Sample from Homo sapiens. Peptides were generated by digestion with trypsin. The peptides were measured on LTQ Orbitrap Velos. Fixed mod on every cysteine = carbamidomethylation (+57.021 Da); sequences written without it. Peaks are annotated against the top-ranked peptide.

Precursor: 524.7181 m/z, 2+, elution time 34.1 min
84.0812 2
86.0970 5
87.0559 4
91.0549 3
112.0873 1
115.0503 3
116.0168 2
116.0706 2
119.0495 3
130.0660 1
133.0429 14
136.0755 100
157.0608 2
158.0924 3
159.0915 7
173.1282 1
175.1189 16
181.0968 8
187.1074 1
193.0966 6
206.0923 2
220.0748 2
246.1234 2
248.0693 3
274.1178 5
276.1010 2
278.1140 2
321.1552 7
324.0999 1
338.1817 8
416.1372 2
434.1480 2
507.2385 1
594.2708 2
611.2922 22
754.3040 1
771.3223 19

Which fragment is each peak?
a2 = 87.06; Imm-R-NH3 = 112.09; b2 = 115.05; Imm-C(cam) = 133.04; Imm-Y = 136.08; y1-NH3 = 158.09; Imm-W = 159.09; y1 = 175.12; internal-CS-CO = 220.07; internal-SW-CO = 246.12; internal-CS = 248.07; internal-SW = 274.12; b3 = 278.11; y2-NH3 = 321.16; internal-YC = 324.10; y2 = 338.18; internal-CSW-H2O = 416.14; internal-CSW = 434.15; y3-NH3 = 507.24; y4-NH3 = 594.27; y4 = 611.29; y5-NH3 = 754.30; y5 = 771.32

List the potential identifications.
GGYCSWYR
Probability: 0.99

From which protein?
Metalloproteinase inhibitor 3 (TIMP3, P35625), residues 189 to 196.

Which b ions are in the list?
b2 and b3.

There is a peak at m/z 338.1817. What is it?
m/z: 338.1817 | Ion: y2 | Description: the last 2 residues (YR), charge 1+